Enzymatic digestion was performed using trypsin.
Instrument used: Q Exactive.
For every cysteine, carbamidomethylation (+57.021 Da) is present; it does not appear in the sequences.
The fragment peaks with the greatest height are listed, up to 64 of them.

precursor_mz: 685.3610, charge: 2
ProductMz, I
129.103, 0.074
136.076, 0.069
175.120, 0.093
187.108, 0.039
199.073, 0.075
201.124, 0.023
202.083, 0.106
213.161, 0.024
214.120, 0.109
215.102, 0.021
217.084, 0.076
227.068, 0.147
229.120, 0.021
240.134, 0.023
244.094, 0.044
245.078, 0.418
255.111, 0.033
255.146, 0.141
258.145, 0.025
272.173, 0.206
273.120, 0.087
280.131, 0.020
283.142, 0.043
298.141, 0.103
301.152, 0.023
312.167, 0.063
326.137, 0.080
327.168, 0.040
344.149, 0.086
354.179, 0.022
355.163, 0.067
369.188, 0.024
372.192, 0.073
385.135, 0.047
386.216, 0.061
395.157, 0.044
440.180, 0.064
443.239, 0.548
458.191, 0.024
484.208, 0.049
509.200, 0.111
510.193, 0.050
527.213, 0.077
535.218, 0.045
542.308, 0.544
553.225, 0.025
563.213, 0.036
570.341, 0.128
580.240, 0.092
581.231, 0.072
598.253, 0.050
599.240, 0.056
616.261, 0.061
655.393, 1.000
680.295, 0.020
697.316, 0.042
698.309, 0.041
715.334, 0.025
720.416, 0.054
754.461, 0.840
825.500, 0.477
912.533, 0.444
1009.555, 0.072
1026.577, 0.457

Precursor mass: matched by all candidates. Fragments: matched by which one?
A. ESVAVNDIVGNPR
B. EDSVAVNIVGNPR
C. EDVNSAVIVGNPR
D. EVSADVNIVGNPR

Pick C, EDVNSAVIVGNPR.

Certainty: very strong
Peak labels:
mz,ion
175.120,y1
272.173,y2
386.216,y3
443.239,y4
542.308,y5
655.393,y6
754.461,y7
825.500,y8
912.533,y9
1026.577,y10
245.078,b2
344.149,b3
458.191,b4
616.261,b6
715.334,b7
255.146,y2-NH3
369.188,y3-NH3
1009.555,y10-NH3
227.068,b2-H2O
326.137,b3-H2O
440.180,b4-H2O
527.213,b5-H2O
598.253,b6-H2O
599.240,b6-NH3
697.316,b7-H2O
698.309,b7-NH3
217.084,a2
187.108,internal DV-CO
202.083,internal NS
213.161,internal VI
214.120,internal VN
215.102,internal DV
240.134,internal SAV-H2O
255.111,internal NSA-H2O
258.145,internal SAV
273.120,internal NSA
283.142,internal VNS-H2O
301.152,internal VNS
372.192,internal VNSA